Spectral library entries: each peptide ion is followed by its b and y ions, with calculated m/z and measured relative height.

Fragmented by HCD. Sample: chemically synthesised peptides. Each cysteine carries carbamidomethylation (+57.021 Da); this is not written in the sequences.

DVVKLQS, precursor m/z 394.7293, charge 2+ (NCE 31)
106.05 0.28 "y1"
215.10 0.56 "b2"
234.11 0.33 "y2"
347.19 0.39 "y3"
475.29 0.50 "y4"
555.35 0.11 "b5"
574.36 1.00 "y5"

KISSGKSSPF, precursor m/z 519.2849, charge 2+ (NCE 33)
166.09 0.02 "y1"
242.19 0.14 "b2"
263.14 0.96 "y2"
329.22 0.02 "b3"
350.17 0.10 "y3"
436.75 0.04 "b9^2"
473.27 0.08 "b5"
565.30 0.04 "y5"
601.37 0.08 "b6"
622.32 0.12 "y6"
688.40 0.04 "b7"
709.35 0.14 "y7"
775.43 0.18 "b8"
796.38 1.00 "y8"
909.47 0.28 "y9"

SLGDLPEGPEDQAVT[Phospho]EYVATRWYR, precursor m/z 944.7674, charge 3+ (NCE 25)
201.12 0.05 "b2"
258.14 0.02 "b3"
373.17 0.15 "b4"
486.26 0.20 "b5"
583.31 0.01 "b6"
712.35 0.02 "b7"
712.82 0.01 "y10^2"
769.37 0.04 "b8"
1032.46 0.10 "y16^2"
1060.98 0.13 "y17^2"
1174.02 1.00 "y19^2"
1230.57 0.03 "y20^2"
1316.59 0.05 "y22^2"

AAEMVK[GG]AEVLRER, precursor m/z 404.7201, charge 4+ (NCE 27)
143.08 0.25 "b2"
175.12 0.06 "y1"
272.12 0.17 "b3"
287.18 0.01 "y4^2"
304.16 0.01 "y2"
336.71 0.12 "y5^2"
372.22 0.06 "y8^3"
401.23 0.17 "y6^2"
403.16 0.05 "b4"
405.24 0.20 "y9^3"
436.75 1.00 "y7^2"
448.92 0.17 "y10^3"
491.93 0.02 "y11^3"
515.61 0.04 "y12^3"
557.82 0.58 "y8^2"
607.35 0.47 "y9^2"
672.87 0.38 "y10^2"
737.40 0.04 "y11^2"

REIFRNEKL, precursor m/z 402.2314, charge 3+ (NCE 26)
132.10 0.18 "y1"
260.20 0.04 "y2"
286.15 0.06 "b2"
351.71 0.04 "b5^2"
399.24 0.08 "b3"
408.73 0.10 "b6^2"
473.25 0.42 "b7^2"
537.30 0.96 "b8^2"
546.30 1.00 "b4"

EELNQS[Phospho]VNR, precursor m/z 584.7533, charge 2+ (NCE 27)
175.12 0.28 "y1"
259.09 1.00 "b2"
289.16 0.59 "y2"
342.15 0.08 "y5^2"
372.18 0.12 "b3"
388.23 0.26 "y3"
399.17 0.42 "y6^2"
455.71 0.41 "y7^2"
486.22 0.06 "b4"
555.23 0.74 "y4"
614.28 0.05 "b5"
683.29 0.31 "y5"
797.33 0.87 "y6"
910.41 0.59 "y7"

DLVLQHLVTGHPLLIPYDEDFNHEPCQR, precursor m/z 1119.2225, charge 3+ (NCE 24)
175.12 0.17 "y1"
229.12 0.16 "b2"
328.19 0.22 "b3"
560.26 0.44 "y4"
607.34 0.13 "b11^2"
666.28 0.18 "y10^2"
689.30 0.11 "y5"
706.39 0.19 "b6"
712.41 0.16 "b13^2"
768.95 0.59 "b14^2"
819.47 0.28 "b7"
825.49 1.00 "b15^2"
853.85 0.67 "y13^2"
918.54 0.21 "b8"
1072.00 0.27 "y17^2"
1087.47 0.17 "y8"
1202.50 0.11 "y9"
1213.67 0.24 "b11"
1219.56 0.23 "y20^2"
1394.17 0.21 "y23^2"
1706.69 0.49 "y13"